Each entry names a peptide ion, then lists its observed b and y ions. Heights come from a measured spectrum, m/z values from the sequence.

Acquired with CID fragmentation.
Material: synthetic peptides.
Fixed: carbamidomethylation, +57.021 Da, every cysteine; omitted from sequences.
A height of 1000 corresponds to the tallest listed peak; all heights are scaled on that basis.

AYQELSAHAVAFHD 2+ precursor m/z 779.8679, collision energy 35
```text
235.108;50 "b2"
271.104;330 "y2"
363.166;100 "b3"
398.690;130 "y7 2+"
418.172;220 "y3"
477.725;40 "y9 2+"
486.233;50 "b9 2+"
489.209;590 "y4"
492.209;220 "b4"
534.267;80 "y10 2+"
535.767;80 "b10 2+"
571.285;50 "b11 2+"
588.278;260 "y5"
598.788;130 "y11 2+"
605.293;170 "b5"
644.820;130 "b12 2+"
659.315;360 "y6"
662.818;580 "y12 2+"
692.325;260 "b6"
713.349;870 "b13 2+"
744.349;290 "y13 2+"
763.362;150 "b7"
796.374;490 "y7"
867.411;640 "y8"
900.421;300 "b8"
954.443;1000 "y9"
971.458;330 "b9"
1067.527;400 "y10"
1070.526;960 "b10"
1141.564;580 "b11"
1196.569;330 "y11"
1288.632;920 "b12"
1324.628;50 "y12"
```

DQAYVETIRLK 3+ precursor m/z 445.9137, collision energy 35
```text
208.653;10 "y3 2+"
244.093;110 "b2"
315.130;40 "b3"
380.240;30 "y6 2+"
429.774;150 "y7 2+"
511.306;150 "y8 2+"
546.824;1000 "y9 2+"
```

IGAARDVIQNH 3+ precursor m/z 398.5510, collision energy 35
```text
156.077;10 "y1"
171.113;40 "b2"
256.135;10 "y4 2+"
270.120;10 "y2"
292.661;10 "b6 2+"
342.195;30 "b7 2+"
441.233;10 "y7 2+"
462.767;10 "b9 2+"
469.288;120 "b5"
476.752;70 "y8 2+"
511.262;60 "y4"
512.270;330 "y9 2+"
540.781;1000 "y10 2+"
683.383;30 "b7"
```

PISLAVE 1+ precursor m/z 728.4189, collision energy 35
```text
211.144;10 "b2"
247.129;20 "y2"
298.176;70 "b3"
411.260;90 "b4"
431.250;30 "y4"
482.297;530 "b5"
518.282;60 "y5"
581.366;1000 "b6"
```

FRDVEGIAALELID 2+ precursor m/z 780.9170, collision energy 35
```text
247.129;50 "y2"
304.177;10 "b2"
360.213;40 "y3"
419.204;20 "b3"
480.251;10 "b9 2+"
489.255;100 "y4"
518.272;30 "b4"
536.793;20 "b10 2+"
601.314;320 "b11 2+"
602.340;140 "y5"
647.315;90 "b5"
657.856;540 "b12 2+"
673.377;80 "y6"
704.336;50 "b6"
707.383;50 "y13 2+"
714.398;1000 "b13 2+"
744.414;240 "y7"
817.420;250 "b7"
888.457;130 "b8"
914.519;70 "y9"
959.495;170 "b9"
1043.562;40 "y10"
1072.579;270 "b10"
1142.630;20 "y11"
1201.621;270 "b11"
1257.657;20 "y12"
1314.705;290 "b12"
```